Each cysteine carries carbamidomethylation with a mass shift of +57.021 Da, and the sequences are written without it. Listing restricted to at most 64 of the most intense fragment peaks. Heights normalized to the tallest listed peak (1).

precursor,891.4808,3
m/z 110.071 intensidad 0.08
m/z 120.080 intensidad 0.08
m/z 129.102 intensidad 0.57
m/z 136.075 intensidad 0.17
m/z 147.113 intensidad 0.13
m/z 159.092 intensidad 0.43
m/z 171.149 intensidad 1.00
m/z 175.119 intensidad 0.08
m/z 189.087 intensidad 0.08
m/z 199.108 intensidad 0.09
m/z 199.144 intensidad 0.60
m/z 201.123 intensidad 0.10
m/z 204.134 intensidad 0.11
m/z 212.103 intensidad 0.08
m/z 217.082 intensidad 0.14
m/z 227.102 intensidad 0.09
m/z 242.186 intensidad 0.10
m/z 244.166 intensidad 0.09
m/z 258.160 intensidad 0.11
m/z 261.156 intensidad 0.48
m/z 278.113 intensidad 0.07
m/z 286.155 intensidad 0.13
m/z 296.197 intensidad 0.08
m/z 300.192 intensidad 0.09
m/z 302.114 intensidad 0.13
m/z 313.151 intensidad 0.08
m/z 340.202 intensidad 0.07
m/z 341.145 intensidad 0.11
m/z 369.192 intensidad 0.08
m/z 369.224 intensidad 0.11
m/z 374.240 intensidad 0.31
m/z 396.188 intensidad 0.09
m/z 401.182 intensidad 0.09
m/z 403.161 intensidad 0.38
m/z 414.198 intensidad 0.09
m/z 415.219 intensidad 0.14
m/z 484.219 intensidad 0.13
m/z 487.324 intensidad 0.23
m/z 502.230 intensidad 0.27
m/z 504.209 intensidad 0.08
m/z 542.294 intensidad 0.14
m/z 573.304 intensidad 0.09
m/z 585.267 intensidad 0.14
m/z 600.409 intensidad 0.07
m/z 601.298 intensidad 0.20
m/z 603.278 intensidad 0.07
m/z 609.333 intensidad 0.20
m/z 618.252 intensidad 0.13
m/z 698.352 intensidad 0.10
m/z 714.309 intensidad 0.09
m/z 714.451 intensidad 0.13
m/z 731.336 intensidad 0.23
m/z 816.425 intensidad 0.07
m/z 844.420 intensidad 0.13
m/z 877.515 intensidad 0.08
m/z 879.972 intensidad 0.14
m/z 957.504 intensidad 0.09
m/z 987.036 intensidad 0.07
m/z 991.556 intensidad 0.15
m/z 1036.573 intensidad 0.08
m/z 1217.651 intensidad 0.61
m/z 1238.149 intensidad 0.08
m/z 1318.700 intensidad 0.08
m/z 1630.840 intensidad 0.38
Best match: VVTDWVTIKPNTTPENYNILIGGK
Certainty: almost certain, 99%
Calculated monoisotopic mass: 2671.4221 Da
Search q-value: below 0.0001
Precursor neutral mass: 2671.421 Da
Order not shown by the fragments: T7-I8, P10-T12, P14-E15
Matched peaks: 147.11 [y1], 204.13 [y2], 261.16 [y3], 374.24 [y4], 487.32 [y5], 244.17 [y5(2+)], 600.41 [y6], 714.45 [y7], 877.52 [y8], 991.56 [y9], 1217.65 [y11], 609.33 [y11(2+)], 1318.70 [y12], 1630.84 [y15], 879.97 [y16(2+)], 987.04 [y18(2+)], 1036.57 [y19(2+)], 199.14 [b2], 300.19 [b3], 415.22 [b4], 601.30 [b5], 129.10 [y1-18], 171.15 [a2], 573.30 [a5], 189.09 [internal TD-28], 199.11 [internal TP], 201.12 [internal VT], 212.10 [internal PN], 217.08 [internal TD], 227.10 [internal PE], 242.19 [internal IK], 258.16 [internal WV-28], 278.11 [internal NY], 286.16 [internal WV], 302.11 [internal DW], 313.15 [internal PNT], 341.15 [internal PEN], 401.18 [internal DWV], 403.16 [internal TDW], 414.20 [internal PNTT], 502.23 [internal VTDW], 504.21 [internal PENY], 618.25 [internal PENYN], 731.34 [internal PENYNI], 136.08 [imm Y], 159.09 [imm W]

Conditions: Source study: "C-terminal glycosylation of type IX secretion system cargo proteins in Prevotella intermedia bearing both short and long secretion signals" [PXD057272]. Sample organism: Prevotella intermedia ATCC 25611 = DSM 20706. The sample: strain: ATCC 25611; medium: brain-heart infusion and tryptic soy broth with hemin, vitamin K and cysteine; time: 24 h growth. Proteolysis was carried out with trypsin. Tandem mass spectra were obtained on Orbitrap Fusion Lumos.